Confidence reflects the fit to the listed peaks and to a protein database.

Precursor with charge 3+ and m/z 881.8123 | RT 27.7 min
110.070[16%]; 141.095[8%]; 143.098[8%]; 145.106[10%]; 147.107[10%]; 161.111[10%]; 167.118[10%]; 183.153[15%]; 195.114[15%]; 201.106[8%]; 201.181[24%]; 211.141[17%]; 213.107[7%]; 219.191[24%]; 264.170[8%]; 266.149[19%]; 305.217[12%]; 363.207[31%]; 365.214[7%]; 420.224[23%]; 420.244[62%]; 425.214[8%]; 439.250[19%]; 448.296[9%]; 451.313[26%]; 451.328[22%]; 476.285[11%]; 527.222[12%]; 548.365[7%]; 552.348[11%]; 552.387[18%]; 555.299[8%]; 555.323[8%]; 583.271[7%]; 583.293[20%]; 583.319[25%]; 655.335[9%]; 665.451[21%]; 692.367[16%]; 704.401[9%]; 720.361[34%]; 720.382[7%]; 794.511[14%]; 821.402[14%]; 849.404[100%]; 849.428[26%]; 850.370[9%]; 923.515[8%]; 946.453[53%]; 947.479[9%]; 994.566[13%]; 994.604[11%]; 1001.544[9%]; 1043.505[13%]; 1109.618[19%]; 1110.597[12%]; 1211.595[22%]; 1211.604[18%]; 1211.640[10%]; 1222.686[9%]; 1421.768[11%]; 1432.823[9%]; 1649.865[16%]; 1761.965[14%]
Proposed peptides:
#1 (itraq8)-DYHEPPPAPLIDAEELTK(itraq8) | 0.99
Modifications: an iTRAQ 8-plex tag on the N-terminus and an iTRAQ 8-plex tag on K18 | Formula: C106[13C]14H187N27[15N]2O37 | Precursor mass error: +3.7 ppm | Matched intensity: 49% | Bond coverage: 12 of 17 | Protein: Aquaporin (Ahy_A03g016878, A0A445E4L0) | Protein positions: 22-39 | Species: Arachis hypogaea | Observed mass: 2642.415 Da | Order taken from the database: P7-A8, P9-L10, A13-E15, L16-T17
Peak identities: b4 (849.404), b1 (420.244), b5 (946.453), b3 (720.361), y1 (451.313), y3 (665.451), b2 (583.293), int. PPA (266.149), y7 (1109.618), b8 (1211.604), a3 (692.367), Imm-H (110.070), b12 (1649.865), int. PP (195.114), b6 (1043.505), y6 (994.566), int. YHEP (527.222), int. PPAPL (476.285), int. PP-CO (167.118), y10 (1432.823), y8 (1222.686), y7(2+) (555.299), b4(2+) (425.214)

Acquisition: Source species: Arachis hypogaea. The sample: run type: fraction series; material: shell; extract: high-pH reversed-phase peptide fraction; itraq channels: mixed treatment conditions. Digestion enzyme: trypsin. Mass spectrometer used: TripleTOF 5600.